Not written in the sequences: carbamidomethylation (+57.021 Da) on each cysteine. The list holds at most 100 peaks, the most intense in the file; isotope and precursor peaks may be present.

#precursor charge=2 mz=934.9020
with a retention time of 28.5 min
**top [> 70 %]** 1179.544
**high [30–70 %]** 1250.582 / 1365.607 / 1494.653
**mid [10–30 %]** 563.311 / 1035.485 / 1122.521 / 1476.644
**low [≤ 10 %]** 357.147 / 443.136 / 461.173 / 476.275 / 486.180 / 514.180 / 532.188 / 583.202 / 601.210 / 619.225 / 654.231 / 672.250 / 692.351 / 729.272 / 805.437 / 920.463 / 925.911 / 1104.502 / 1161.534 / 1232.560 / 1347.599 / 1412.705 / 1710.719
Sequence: SASEEDAGSDDLESSEIK, 99%
PTMs: none; Chemical formula: C73H117N19O38; Calculated monoisotopic mass: 1867.7807 Da; Explained intensity: 94%; Cleavages seen: 12 of 17
Peak annotations:
476.28  y4
563.31  y5 +S
692.35  y6 +E
805.44  y7 +L
920.46  y8 +D
1035.49  y9 +D
1122.52  y10 +S
1179.54  y11 +G
1250.58  y12 +A
1365.61  y13 +D
1494.65  y14 +E
1710.72  y16 +SE
619.23  b6
1104.50  y10-H2O
1161.53  y11-H2O
1232.56  y12-H2O
1347.60  y13-H2O
1476.64  y14-H2O
357.15  b4-H2O
601.21  b6-H2O
672.25  b7-H2O
729.27  b8-H2O

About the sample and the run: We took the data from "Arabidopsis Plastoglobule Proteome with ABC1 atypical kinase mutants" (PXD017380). In terms of species, the sample is from Arabidopsis thaliana. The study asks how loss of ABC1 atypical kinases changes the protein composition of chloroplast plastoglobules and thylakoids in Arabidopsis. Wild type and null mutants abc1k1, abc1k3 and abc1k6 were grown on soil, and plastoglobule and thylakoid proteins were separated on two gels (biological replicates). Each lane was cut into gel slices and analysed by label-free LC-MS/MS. Sample details: strain: Col-0; time: 2.5 weeks growth; medium: soil, 16 hour photoperiod. Cleaved with trypsin. Instrument = Q Exactive.